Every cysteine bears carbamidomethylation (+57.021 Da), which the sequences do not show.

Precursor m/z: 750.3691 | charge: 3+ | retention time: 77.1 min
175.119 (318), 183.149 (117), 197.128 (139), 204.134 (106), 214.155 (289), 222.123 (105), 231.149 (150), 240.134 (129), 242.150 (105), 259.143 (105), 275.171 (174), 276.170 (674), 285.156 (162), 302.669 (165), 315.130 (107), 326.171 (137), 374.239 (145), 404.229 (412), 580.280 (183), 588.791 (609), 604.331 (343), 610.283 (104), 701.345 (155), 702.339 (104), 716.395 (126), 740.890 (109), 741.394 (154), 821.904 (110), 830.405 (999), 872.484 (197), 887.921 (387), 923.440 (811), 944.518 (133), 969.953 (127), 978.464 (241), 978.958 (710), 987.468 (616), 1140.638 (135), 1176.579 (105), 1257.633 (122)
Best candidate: FKQADGTPIDQTVEDSWRR (strong, 90%)
Modified residues: none
Calculated mass: 2248.0873 Da
Mass error: -0.8 ppm
Bond coverage: 8 of 18
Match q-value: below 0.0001
Protein match: Vitamin B12-dependent ribonucleotide reductase (SPO3194, Q5LNK9)
Location: 19-37
Taxon: Ruegeria pomeroyi
Measured neutral mass: 2248.085 Da
Peaks accounted for: y1 175.119; b2-NH3 259.143; b2 276.170; y4 2+ 302.669; internal QAD 315.130; internal PID 326.171; b3 404.229; y9-NH3 2+ 580.280; y9 2+ 588.791; y4 604.331; y18 3+ 701.345; y14 2+ 830.405; y15 2+ 887.921; y16 2+ 923.440; y17-H2O 2+ 978.464; y17-NH3 2+ 978.958; y17 2+ 987.468; y9 1176.579
Likely also present: QIAENAGVDGAVVAGK, 2+, precursor 749.90. Ions: y2 204.134; b2 242.150; y3 275.171; y4 374.239; y8 716.395; y10 872.484

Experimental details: Species in the dataset: Alteromonas macleodii and Ruegeria pomeroyi DSS-3. Sample details: strain: DSS-3; material: cells; medium: glucose + acetate. Proteins were subjected to digestion with trypsin. Note that the instrument was Orbitrap Fusion.